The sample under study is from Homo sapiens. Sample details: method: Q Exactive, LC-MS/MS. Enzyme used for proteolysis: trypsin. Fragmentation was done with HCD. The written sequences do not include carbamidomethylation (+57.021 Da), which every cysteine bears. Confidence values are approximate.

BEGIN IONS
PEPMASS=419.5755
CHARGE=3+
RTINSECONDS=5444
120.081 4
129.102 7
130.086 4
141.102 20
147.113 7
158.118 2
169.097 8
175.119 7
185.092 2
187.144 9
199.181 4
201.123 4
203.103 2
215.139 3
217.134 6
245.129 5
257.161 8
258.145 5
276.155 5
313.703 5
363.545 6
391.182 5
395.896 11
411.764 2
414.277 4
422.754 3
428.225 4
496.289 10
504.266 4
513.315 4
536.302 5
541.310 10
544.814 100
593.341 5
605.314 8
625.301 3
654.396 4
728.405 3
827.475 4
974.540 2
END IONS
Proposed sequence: APPFVARETLR (99%)
Precursor error: +0.8 ppm; Intensity explained: 67%; Protein: Polymerase delta-interacting protein 2 (POLDIP2, Q9Y2S7); Residues: 208-218; Stretches of unproven order: V5-L10
Marked peaks:
mz,ion
120.081,Imm-F
141.102,a2
169.097,b2
175.119,y1
187.144,internal TL-CO
215.139,internal TL
217.134,internal PF-CO
245.129,internal PF
363.545,y9(3+)
395.896,y10(3+)
422.754,y7(2+)
496.289,y8(2+)
536.302,y9-NH3(2+)
544.814,y9(2+)
593.341,y10(2+)
728.405,y6-NH3
827.475,y7-NH3
974.540,y8-NH3